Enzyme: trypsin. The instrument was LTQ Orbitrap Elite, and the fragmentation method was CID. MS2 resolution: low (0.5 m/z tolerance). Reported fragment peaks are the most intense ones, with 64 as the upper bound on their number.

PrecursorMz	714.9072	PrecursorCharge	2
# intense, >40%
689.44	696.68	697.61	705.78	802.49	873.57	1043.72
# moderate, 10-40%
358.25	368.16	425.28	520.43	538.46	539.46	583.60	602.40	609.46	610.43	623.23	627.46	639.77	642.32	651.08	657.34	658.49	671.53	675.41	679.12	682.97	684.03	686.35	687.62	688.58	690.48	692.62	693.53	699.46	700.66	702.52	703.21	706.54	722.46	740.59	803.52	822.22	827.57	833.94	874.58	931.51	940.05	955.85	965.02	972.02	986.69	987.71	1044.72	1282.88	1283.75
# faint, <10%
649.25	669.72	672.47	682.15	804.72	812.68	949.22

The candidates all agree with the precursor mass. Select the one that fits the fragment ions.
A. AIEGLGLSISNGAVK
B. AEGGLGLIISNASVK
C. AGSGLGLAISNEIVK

C, peptide AGSGLGLAISNEIVK. b and y ions matched in the spectrum: 4 for A, 2 for B and 12 for C.

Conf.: confident
What each peak is: 689.44 y6, 873.57 y8, 802.49 y7, 1043.72 y10, 705.78 precursor-H2O++, 609.46 b8-H2O, 538.46 b7-H2O, 1044.72 y10 13C, 602.40 y5, 986.69 y9, 722.46 b9-H2O, 874.58 y8 13C, 803.52 y7 13C, 690.48 y6 13C, 740.59 b9, 651.08 y13++, 1282.88 b14, 827.57 b10, 627.46 b8, 610.43 b8-H2O 13C, 1283.75 b14 13C, 539.46 b7-H2O 13C, 425.28 b6-H2O, 987.71 y9 13C, 358.25 a5